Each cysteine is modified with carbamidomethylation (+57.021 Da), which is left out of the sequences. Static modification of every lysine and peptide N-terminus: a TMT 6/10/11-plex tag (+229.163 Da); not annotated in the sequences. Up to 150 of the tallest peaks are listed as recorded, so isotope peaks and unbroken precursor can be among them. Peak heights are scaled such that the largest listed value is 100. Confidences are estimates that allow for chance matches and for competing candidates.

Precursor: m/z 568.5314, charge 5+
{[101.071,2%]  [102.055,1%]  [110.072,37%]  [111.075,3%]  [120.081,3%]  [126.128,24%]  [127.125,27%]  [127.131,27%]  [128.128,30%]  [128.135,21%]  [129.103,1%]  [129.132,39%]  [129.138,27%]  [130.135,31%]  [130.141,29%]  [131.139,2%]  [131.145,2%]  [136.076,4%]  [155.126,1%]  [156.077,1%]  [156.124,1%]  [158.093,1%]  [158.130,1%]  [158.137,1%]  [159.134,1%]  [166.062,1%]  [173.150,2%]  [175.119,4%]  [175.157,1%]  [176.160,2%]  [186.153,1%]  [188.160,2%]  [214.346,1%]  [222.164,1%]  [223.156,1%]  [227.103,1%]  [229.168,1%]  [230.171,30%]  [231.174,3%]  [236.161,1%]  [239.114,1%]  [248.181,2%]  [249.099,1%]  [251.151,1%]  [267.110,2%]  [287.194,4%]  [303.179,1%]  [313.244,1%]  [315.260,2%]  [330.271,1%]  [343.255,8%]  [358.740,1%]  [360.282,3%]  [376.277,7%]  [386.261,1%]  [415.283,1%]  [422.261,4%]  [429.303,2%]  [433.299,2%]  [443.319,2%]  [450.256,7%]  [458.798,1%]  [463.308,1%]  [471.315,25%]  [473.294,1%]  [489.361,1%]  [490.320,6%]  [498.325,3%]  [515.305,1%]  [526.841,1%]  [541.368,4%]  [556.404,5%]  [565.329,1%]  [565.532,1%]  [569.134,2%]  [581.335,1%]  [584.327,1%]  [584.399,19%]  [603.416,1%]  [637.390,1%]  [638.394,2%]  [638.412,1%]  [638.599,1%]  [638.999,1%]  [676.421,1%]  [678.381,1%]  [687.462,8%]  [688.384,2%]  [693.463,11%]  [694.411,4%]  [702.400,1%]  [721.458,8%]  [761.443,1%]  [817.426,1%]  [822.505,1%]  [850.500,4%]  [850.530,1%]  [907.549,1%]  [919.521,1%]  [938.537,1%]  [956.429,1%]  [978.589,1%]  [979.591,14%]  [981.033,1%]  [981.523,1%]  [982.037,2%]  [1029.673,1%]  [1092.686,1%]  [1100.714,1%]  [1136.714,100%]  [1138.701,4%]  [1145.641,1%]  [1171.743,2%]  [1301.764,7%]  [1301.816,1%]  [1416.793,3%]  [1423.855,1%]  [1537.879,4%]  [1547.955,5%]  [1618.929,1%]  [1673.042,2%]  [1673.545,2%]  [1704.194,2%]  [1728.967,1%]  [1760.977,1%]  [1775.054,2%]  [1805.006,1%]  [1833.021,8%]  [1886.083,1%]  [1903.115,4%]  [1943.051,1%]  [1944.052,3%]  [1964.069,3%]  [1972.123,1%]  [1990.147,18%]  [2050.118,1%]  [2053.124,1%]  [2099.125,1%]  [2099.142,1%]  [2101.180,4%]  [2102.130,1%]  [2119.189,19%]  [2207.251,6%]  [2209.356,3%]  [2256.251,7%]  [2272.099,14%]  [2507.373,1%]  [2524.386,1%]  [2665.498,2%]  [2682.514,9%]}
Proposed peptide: LQLHESQKDYSKGFGGK
Match probability: 99%
Lower-ranked matches: -
Modified residues: only the fixed ones
Monoisotopic mass: 2837.6211 Da
Explained intensity: 58%
Bonds covered: 13 of 16
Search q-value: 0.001
Source protein: Isoform 2 of Src substrate cortactin (CTTN, Q14247-2)
Residues: 256-272
Taxon: Homo sapiens
Measured neutral mass: 2837.621 Da
Fragment annotation: {"101.071": "imm(Q)", "102.055": "imm(E)", "110.072": "imm(H)", "111.075": "imm(H) iso1", "120.081": "imm(F)", "126.128": "reporter", "127.125": "reporter", "127.131": "reporter", "128.128": "reporter", "128.135": "reporter", "129.132": "reporter", "129.138": "reporter", "130.135": "reporter", "130.141": "reporter", "131.139": "reporter", "131.145": "reporter", "136.076": "imm(Y)", "230.171": "tag ion", "231.174": "tag ion iso1", "315.260": "a1", "343.255": "b1", "376.277": "y1", "433.299": "y2", "443.319": "a2", "471.315": "b2", "473.294": "y3-NH3", "490.320": "y3", "556.404": "a3", "584.399": "b3", "637.390": "y4", "688.384": "internal-SQKD", "693.463": "a4", "694.411": "y5", "702.400": "internal-ESQK", "721.458": "b4", "822.505": "a5", "850.500": "b5", "919.521": "b6-H2O", "1138.701": "y7", "1301.764": "y8", "1416.793": "y9", "1537.879": "b9", "1972.123": "y12-NH3"}

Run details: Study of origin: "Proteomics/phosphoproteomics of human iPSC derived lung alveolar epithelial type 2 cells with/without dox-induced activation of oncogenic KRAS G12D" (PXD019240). This sample is of Homo sapiens origin. Experimental condition: strain: iPSC line with NKX2-1 GFP and SFTPC tdTomato reporters; material: iPSC-derived alveolar epithelial type 2 cells; genotype: doxycycline-inducible KRAS G12D in AAVS1; extract: whole proteome; tmt mix: doxycycline vs vehicle. The peptides come from proteins digested with trypsin. For these measurements the instrument was Q Exactive HF-X. Multiply charged fragments may be listed at their singly charged m/z, since the data were charge-deconvoluted.